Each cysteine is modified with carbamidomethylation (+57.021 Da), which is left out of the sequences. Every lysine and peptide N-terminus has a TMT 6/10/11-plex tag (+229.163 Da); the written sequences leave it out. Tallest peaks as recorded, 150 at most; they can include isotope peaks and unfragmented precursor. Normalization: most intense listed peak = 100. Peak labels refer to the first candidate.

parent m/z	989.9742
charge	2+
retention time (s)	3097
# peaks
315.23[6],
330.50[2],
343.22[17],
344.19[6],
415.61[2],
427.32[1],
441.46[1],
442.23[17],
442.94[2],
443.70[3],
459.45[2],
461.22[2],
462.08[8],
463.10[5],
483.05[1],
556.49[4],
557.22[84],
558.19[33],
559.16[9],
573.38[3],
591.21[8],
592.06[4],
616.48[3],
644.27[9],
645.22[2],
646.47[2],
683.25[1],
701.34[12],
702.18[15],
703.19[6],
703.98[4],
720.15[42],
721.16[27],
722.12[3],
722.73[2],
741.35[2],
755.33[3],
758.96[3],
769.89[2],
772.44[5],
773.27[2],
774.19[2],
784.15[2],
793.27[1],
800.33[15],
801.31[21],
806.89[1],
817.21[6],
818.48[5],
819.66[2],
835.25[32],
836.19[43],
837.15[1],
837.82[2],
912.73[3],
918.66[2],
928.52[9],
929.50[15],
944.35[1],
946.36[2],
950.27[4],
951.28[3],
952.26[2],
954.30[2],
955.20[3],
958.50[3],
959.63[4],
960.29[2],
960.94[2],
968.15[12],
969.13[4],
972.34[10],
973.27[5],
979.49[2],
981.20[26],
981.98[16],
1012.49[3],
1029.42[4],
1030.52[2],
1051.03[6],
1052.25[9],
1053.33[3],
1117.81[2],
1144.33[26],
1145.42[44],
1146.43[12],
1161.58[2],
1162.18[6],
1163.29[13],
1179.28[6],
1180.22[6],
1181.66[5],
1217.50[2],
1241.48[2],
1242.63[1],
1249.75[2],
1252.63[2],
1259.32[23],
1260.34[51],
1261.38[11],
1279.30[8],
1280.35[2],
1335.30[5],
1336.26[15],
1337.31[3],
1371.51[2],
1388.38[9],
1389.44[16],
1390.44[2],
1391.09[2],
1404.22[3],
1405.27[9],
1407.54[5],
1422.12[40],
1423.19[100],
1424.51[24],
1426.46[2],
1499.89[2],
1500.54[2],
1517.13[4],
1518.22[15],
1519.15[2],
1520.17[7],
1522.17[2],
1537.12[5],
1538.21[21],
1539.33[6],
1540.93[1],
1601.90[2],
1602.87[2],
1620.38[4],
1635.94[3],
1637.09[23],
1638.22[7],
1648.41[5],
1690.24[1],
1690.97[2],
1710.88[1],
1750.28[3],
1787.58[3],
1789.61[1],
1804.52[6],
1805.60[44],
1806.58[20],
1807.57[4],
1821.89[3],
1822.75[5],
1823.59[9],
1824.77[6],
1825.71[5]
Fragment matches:
ion	m/z
a1	315.23
b1	343.22
b2	442.23
y4	462.08
b3	557.22
b3 M+1	558.19
y5	591.21
b4	644.27
b4 M+1	645.22
b5	701.34
y6-H2O	702.18
y6	720.15
a6	772.44
b6	800.33
y7-H2O	817.21
y7	835.25
b7	928.52
y8	950.27
parent-H2O^2+	981.20
b8-NH3	1012.49
b8	1029.42
b8 M+1	1030.52
b9	1144.33
y10	1179.28
b10-H2O	1241.48
b10-H2O M+1	1242.63
b10	1259.32
y12	1335.30
b11	1388.38
y13	1422.12
b15-NH3	1787.58
Candidate sequences:
1) IVDSGVQTDDEETADR, probability 99%
Elemental formula: C77[13C]4H132N21[15N]O35
Calculated monoisotopic mass: 1977.9330 Da
Precursor mass error: +0.4 ppm
Share of listed intensity explained: 35%
Source protein: Protein piccolo (Pclo, Q9QYX7)

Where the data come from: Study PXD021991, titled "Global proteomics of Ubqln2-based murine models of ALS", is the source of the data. The study's record names Homo sapiens and Mus musculus. Conditions of this sample: material: hippocampus; tmt channels: Ubqln2 knockout and wild type littermates mixed; method: TMT10-plex SPS-MS3, Orbitrap Fusion; fraction: 5. Digestion was done with trypsin. Fragmentation used: CID. Expect fragment mass errors of up to 0.5 m/z.